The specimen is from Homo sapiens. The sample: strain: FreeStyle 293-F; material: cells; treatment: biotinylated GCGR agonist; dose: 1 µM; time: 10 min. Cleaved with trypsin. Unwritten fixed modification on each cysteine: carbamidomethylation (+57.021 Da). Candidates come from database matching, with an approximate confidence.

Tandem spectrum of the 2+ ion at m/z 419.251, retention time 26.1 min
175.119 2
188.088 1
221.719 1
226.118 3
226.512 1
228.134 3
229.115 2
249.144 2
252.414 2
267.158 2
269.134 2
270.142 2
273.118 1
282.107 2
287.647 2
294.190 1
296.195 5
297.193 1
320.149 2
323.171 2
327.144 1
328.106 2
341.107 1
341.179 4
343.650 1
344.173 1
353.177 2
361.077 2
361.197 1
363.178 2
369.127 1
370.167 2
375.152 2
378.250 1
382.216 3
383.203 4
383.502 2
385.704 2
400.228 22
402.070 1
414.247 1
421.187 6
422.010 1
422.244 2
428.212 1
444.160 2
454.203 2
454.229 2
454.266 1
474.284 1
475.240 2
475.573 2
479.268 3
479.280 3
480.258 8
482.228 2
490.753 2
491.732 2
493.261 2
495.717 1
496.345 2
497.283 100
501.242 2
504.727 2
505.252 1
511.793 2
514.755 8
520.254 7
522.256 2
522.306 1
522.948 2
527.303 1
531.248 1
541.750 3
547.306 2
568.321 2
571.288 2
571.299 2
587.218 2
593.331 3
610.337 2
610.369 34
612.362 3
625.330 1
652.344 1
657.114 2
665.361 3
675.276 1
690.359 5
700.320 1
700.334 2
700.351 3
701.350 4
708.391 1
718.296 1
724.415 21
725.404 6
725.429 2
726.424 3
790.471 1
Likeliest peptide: INIPPQR
Posterior probability: 99%
Next best: n/a
Elemental formula: C37H64N12O10
Calculated mass: 836.4868 Da
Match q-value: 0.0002
Protein match: Ras GTPase-activating protein-binding protein 1 (G3BP1, Q13283)
Species: Homo sapiens
Observed mass: 836.487 Da
Peak annotations: y_1 (175.119), internal PQ (226.118), b_2 (228.134), y_4^2 (249.144), internal PPQ (323.171), y_3-NH3 (383.203), y_3 (400.228), y_4-NH3 (480.258), y_4 (497.283), y_5-NH3 (593.331), y_5 (610.369), y_6 (724.415)